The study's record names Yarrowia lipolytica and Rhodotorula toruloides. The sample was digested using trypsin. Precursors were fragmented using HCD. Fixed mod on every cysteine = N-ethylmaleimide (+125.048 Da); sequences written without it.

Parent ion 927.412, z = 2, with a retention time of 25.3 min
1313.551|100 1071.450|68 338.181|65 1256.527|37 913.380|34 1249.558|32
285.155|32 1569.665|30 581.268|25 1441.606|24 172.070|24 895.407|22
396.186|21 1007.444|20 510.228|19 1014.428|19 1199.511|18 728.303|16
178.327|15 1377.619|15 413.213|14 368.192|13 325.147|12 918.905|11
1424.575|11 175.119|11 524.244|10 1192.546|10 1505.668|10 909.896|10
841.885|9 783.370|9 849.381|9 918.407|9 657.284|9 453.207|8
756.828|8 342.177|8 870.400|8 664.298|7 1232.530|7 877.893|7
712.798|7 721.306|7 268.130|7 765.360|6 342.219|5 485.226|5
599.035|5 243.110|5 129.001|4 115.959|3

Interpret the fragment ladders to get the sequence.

A neutral mass of 1852.809 Da follows from the precursor at m/z 927.412 with charge 2+.

We read the y series from the C-terminus, starting from water plus a proton (19.018):
y1 175.119: +156.101 = R
y2 338.181: +163.062 = Y
y3 453.207: +115.026 = D
y4 510.228: +57.021 = G
y5 581.268: +71.040 = A
y6 728.303: +147.035 = M(+15.99)
y8 913.380: +185.077 = perhaps A + N, or G + Q (order unknown)
y9 1014.428: +101.048 = T
y10 1071.450: +57.022 = G
y11 1199.511: +128.061 = Q
y12 1256.527: +57.016 = G
y13 1313.551: +57.024 = G
y14 1441.606: +128.055 = Q
y? 1569.665: +128.059 = perhaps Q, or A + G (order unknown)
Beyond the last y ion, up to the whole peptide (MH+): 284.15 = perhaps Q + R (order unknown)

In the b series, reading runs from the N-terminus and begins at a proton (1.007):
b2 172.070: +171.063 = perhaps G + N (order unknown)
b3 285.155: +113.085 = L/I
b4 342.177: +57.022 = G
b5 413.213: +71.036 = A
b? 783.370: +370.157 = unidentified residues

These steps get as far as [gap 171.063]LGAQGGQGT[gap 185.077]M(ox)AGDYR, leaving the gaps open. L = Leu or Ile.

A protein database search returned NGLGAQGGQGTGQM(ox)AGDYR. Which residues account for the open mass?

171.063 Da is NG, whose residues add up to 171.064.
185.077 Da is GQ, whose residues add up to 185.080.
Calculated mass 1852.812 Da; observed 1852.809 Da.

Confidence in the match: 0.99
Fragment matches:
y1	175.119
y2	338.181
y3	453.207
y4	510.228
y5	581.268
y6	728.303
y8	913.380
y9	1014.428
y10	1071.450
y11	1199.511
y12	1256.527
y13	1313.551
y13++	657.284
y14	1441.606
y14++	721.306
y15++	756.828
y16	1569.665
y17++	841.885
y18++	870.400
b2	172.070
b3	285.155
b4	342.177
b5	413.213
b9	783.370
y8-CH4SO	849.381
y13-CH4SO	1249.558
y14-CH4SO	1377.619
y14-NH3	1424.575
y14-NH3++	712.798
y16-CH4SO	1505.668
b3-NH3	268.130
b4-NH3	325.147
b5-NH3	396.186
b6-NH3	524.244
b9-H2O	765.360
precursor-CH4SO++	895.407
precursor-H2O++	918.407
precursor-NH3++	918.905
internal QGG	243.110